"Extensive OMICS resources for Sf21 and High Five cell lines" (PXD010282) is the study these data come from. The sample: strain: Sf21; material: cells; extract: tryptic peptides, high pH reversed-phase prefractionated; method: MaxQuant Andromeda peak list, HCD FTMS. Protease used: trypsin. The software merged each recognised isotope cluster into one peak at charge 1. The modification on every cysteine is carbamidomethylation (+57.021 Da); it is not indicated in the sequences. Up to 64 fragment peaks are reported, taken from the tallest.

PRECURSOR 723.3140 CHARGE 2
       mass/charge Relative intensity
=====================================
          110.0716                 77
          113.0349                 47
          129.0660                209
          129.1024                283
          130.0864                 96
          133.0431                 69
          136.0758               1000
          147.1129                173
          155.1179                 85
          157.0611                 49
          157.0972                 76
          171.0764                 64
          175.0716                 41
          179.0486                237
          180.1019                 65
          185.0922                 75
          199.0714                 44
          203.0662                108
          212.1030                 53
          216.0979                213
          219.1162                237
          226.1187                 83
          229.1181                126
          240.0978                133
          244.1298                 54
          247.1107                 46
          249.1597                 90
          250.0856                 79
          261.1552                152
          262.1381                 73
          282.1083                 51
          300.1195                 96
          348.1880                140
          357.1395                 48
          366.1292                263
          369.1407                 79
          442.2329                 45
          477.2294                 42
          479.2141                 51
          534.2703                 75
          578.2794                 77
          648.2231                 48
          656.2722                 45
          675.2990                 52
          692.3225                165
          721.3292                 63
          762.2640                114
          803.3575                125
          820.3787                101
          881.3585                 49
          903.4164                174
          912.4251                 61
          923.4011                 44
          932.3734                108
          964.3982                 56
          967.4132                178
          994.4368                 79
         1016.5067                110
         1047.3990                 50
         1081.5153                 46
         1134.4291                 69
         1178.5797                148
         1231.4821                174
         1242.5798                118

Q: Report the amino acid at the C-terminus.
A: Lysine [K].

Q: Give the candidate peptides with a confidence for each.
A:
1. SDYLM[+15.9949]QNTESNK | 0.99

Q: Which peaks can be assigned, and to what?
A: y1-H2O 129.1024 | y1-NH3 130.0864 | immonium Y 136.0758 | y1 147.1129 | a2 175.0716 | b2 203.0662 | y2-NH3 244.1298 | y2 261.1552 | y3 348.1880 | b3 366.1292 | y4 477.2294 | b4 479.2141 | y5 578.2794 | y6-NH3 675.2990 | y6 692.3225 | y7-NH3 803.3575 | y7 820.3787 | y8-CH4SO 903.4164 | y8 967.4132 | y9-CH4SO 1016.5067

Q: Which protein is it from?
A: Glutathione synthetase (LOC118277326, A0A9R0DSG3, Spodoptera frugiperda), residues 191 to 202.

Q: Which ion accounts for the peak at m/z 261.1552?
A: The peak at m/z 261.1552 belongs to y2, i.e. the last 2 residues (NK), charge 1+.

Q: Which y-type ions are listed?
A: y1, y2, y3, y4, y5, y6, y7 and y8.

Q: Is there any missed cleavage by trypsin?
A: It has none.